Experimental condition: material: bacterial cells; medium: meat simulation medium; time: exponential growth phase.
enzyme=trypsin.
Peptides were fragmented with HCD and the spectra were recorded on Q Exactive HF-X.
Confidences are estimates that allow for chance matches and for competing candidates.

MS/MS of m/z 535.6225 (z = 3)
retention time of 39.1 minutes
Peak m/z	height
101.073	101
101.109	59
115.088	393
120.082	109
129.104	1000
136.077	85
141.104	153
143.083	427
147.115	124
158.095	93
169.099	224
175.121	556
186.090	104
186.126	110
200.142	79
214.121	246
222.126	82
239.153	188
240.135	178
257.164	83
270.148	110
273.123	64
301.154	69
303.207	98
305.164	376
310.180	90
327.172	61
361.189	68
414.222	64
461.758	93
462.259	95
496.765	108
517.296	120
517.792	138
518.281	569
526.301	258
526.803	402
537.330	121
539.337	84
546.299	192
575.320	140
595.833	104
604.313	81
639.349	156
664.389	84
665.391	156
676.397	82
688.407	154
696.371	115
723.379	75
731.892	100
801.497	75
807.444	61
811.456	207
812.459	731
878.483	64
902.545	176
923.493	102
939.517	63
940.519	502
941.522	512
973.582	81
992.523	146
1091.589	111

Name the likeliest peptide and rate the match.
AAANSVVNAMHHVGVK (99%)

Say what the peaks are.
y1-H2O+ 129.104
b2+ 143.083
a2+ 115.088
b3+ 214.121
y10++ 546.299
y12++ 639.349
y9+ 992.523
y1+ 147.115
y13++ 696.371
y10+ 1091.589
a3+ 186.126
y9++ 496.765
y11++ 595.833
y14++ 731.892
y3+ 303.207
y5+ 539.337
y6+ 676.397
y14-NH3++ 723.379
int NSV 301.154
int ANS 273.123
y8+ 878.483
y7+ 807.444
immonium K 101.109

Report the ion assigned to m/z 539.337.
That peak, m/z 539.337, is y5+: the last 5 residues (HVGVK), charge 1+.